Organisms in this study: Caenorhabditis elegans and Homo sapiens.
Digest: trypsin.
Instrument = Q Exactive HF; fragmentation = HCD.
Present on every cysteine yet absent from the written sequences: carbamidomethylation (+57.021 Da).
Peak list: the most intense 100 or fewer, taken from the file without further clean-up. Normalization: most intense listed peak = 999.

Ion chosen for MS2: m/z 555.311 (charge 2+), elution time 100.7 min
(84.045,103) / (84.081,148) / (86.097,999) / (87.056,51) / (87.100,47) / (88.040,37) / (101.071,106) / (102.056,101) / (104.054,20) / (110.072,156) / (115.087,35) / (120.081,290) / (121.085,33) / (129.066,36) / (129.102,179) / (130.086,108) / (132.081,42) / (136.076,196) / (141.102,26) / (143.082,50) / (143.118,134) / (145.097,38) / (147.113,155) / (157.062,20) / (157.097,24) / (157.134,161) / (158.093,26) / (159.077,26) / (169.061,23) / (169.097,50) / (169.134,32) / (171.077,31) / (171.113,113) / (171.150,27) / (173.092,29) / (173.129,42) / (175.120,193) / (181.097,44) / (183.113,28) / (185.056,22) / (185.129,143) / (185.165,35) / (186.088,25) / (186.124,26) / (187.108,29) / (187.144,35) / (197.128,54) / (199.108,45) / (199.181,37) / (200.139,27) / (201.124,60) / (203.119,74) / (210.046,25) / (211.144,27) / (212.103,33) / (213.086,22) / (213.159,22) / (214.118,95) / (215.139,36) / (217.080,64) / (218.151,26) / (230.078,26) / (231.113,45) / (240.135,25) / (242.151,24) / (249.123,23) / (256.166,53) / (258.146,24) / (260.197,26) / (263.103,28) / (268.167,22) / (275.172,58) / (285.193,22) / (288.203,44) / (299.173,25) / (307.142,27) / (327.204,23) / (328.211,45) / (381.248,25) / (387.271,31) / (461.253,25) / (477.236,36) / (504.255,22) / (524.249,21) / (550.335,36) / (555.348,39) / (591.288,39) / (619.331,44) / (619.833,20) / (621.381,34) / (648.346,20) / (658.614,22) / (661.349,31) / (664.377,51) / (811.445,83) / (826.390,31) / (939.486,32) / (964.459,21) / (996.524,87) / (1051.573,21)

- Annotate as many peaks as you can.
  y1	175.12
y2	288.20
y3	387.27
y4	550.34
y5	664.38
y6	811.45
y8	996.52
b2	171.11
b3	299.17
y1-NH3	158.09
a2	143.12
int(FNYV)	524.25
imm(Q-NH3)	84.05
imm(L/I)	86.10
imm(N)	87.06
imm(Q)	101.07
imm(F)	120.08
imm(Y)	136.08
imm(L/I) 13C	87.10
imm(F) 13C	121.09

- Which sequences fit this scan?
  IGQFNYVIR
Confidence: secure, 99%

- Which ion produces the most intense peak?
  You are looking at imm(L/I) at m/z 86.097, which corresponds to the immonium ion of leucine or isoleucine.